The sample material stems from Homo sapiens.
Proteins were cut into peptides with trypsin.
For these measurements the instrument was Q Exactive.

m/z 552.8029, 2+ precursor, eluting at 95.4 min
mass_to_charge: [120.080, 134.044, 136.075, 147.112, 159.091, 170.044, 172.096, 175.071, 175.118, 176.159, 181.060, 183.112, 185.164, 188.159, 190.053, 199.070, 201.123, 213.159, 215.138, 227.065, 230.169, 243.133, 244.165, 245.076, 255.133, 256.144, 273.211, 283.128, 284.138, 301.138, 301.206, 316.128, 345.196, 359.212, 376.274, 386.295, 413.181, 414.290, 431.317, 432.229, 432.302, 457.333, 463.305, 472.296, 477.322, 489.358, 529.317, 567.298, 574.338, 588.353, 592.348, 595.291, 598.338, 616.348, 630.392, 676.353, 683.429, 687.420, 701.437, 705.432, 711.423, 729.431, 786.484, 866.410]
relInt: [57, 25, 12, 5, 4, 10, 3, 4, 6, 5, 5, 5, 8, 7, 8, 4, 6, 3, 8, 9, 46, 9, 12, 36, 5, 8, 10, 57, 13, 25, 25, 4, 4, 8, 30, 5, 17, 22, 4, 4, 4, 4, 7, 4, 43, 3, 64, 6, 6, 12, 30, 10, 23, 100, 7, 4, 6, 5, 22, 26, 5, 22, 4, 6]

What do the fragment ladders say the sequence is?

Precursor m/z = 552.8029, charge = 2+, neutral mass = 1103.591 Da.

b ions: N-terminus first, starting mass one proton (1.007):
b1 301.206: +300.199 = A with the terminal +229.16
b2 414.290: +113.084 = L/I
b3 529.317: +115.027 = a gap consistent with D
b4 616.348: +87.031 = S
b5 729.431: +113.083 = L/I
MH+ less water exceeds the last b ion by 357.16, corresponding to a gap of unknown composition

What the steps support is (+229.16)-AL<gap 115.027>SL<gap 357.16>; they leave the rest open. L stands for leucine or isoleucine, which have the same mass.

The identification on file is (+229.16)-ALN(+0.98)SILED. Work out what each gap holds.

Gap 115.027 -> N(+0.98) (115.027)
Gap 357.16 -> LED (357.154)
Its calculated mass is 1103.591 Da, and the precursor gives 1103.591.

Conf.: almost certain, 99%
Peaks accounted for: y1 at 134.044, b1 at 301.206, b2 at 414.290, b3 at 529.317, b4 at 616.348, b5 at 729.431, y2-H2O at 245.076, b4-H2O at 598.338, b5-H2O at 711.423, a1 at 273.211, a2 at 386.295, a4 at 588.353, a5 at 701.437, tag ion at 230.169